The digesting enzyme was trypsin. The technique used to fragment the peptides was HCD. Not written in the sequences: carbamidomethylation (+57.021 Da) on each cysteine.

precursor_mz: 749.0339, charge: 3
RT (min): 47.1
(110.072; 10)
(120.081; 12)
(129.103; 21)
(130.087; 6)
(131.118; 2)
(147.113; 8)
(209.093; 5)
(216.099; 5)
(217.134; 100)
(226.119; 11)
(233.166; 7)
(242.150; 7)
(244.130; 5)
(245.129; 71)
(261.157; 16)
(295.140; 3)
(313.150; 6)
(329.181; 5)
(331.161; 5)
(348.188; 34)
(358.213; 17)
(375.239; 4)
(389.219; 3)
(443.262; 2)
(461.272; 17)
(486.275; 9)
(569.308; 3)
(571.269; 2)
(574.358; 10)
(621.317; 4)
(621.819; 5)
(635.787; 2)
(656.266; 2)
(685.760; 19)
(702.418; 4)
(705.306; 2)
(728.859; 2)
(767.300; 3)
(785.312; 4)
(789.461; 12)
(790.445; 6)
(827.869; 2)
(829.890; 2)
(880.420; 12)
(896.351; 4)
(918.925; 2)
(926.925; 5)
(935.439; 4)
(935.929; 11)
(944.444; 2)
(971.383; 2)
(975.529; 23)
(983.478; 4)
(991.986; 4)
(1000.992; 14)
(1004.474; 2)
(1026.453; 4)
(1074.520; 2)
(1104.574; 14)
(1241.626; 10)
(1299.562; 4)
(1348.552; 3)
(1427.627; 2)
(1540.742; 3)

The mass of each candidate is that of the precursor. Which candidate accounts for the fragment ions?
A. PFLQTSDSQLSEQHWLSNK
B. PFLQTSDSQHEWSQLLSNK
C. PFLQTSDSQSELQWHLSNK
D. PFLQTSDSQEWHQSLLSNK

Best fit: B
How many b and y ions match? 16 for A, 23 for B, 16 for C and 18 for D.

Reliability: high, 99%
Annotated peaks:
immonium H 110.072
immonium F 120.081
y1-18 129.103
y1-17 130.087
y1 147.113
internal SQ 216.099
a2 217.134
internal LQ 242.150
y2-17 244.130
b2 245.129
y2 261.157
internal SQL 329.181
y3-17 331.161
y3 348.188
b3 358.213
internal FLQ 389.219
y4-18 443.262
y4 461.272
b4 486.275
b5-18 569.308
b10^2 571.269
y5 574.358
y10^2 621.317
y10^2 13C 621.819
b11^2 635.787
y6 702.418
y12^2 728.859
y7 789.461
b14-17^2 827.869
y14^2 829.890
y15^2 880.420
y16-18^2 935.439
y16-17^2 935.929
y16^2 944.444
y8 975.529
y17-18^2 991.986
y17^2 1000.992
b9 1004.474
y18^2 1074.520
y9 1104.574
y10 1241.626